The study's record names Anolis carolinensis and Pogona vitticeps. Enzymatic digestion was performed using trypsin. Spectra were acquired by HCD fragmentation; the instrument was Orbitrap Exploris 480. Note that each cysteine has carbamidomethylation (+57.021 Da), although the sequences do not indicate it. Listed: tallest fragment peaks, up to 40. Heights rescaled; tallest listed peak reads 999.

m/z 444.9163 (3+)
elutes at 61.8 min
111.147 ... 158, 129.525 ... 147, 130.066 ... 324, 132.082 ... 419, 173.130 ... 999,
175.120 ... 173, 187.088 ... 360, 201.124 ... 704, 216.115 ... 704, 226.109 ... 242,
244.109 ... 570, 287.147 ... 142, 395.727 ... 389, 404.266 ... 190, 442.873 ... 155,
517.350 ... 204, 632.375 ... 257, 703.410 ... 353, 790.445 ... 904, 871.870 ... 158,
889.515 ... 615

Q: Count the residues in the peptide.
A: The peptide is 12 residues long.

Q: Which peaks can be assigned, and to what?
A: y1+ 175.120; y3+ 404.266; y4+ 517.350; y5+ 632.375; y6+ 703.410; y7+ 790.445; y7++ 395.727; y8+ 889.515; b2+ 244.109; a2+ 216.115; SI-CO internal 173.130; SI internal 201.124

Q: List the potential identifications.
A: GWSIVSADLTKR, 99%

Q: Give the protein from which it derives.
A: Titin (TTN, A0ABM5EUM0, Pogona vitticeps), residues 20122 to 20133.

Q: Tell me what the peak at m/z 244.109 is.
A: That's b2+ at m/z 244.109, in other words the first 2 residues (GW), charge 1+.

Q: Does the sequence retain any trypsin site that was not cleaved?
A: 1; cleavage was missed after K11.

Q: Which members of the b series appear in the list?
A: b2.